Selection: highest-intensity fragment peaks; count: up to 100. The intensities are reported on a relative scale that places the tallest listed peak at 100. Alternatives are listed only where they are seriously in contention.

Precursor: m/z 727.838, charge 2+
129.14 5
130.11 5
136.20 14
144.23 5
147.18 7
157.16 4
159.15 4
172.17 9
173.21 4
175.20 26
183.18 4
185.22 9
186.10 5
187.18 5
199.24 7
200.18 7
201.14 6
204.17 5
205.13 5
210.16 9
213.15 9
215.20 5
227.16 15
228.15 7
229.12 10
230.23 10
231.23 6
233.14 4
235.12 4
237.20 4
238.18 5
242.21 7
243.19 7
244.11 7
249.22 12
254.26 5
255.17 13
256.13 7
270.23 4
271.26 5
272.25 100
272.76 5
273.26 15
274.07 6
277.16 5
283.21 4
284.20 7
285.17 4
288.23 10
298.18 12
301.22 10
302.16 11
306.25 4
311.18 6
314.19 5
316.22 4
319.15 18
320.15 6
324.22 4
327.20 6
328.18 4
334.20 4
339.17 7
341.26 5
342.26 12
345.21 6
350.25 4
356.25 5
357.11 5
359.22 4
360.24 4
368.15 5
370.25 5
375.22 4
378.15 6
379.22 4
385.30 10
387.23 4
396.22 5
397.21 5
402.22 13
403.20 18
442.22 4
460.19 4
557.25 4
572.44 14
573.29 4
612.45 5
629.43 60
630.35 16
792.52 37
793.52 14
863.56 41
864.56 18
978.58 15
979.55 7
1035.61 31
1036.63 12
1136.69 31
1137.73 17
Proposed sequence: NGM(ox)TGDAYGGLNIR (confident)
Molecular formula: C59H95N19O22S; Explained intensity: 48%; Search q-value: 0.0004
Fragment matches:
136.20 → Y immonium
144.23 → a2
157.16 → y1-H2O
172.17 → b2
175.20 → y1
270.23 → y2-H2O
271.26 → y2-NH3
288.23 → y2
301.22 → b3-H2O
302.16 → b3-NH3
319.15 → b3
385.30 → y3-NH3
402.22 → b4-H2O or y3
403.20 → b4-NH3
460.19 → b5-NH3
572.44 → y5
573.29 → y5 13C
612.45 → y6-NH3
629.43 → y6
630.35 → y6 13C
792.52 → y7
793.52 → y7 13C
863.56 → y8
864.56 → y8 13C
978.58 → y9
979.55 → y9 13C
1035.61 → y10
1036.63 → y10 13C
1136.69 → y11
1137.73 → y11 13C

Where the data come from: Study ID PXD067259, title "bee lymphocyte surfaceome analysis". Organism of origin: Apis mellifera. Sample conditions: material: hemocytes; extract: cell-surface tryptic shaving peptides. The sample was digested using trypsin. For these measurements the instrument was Orbitrap Exploris 240 and fragmentation was done by HCD. Fragments were measured at unit resolution, so match them within 0.5 m/z.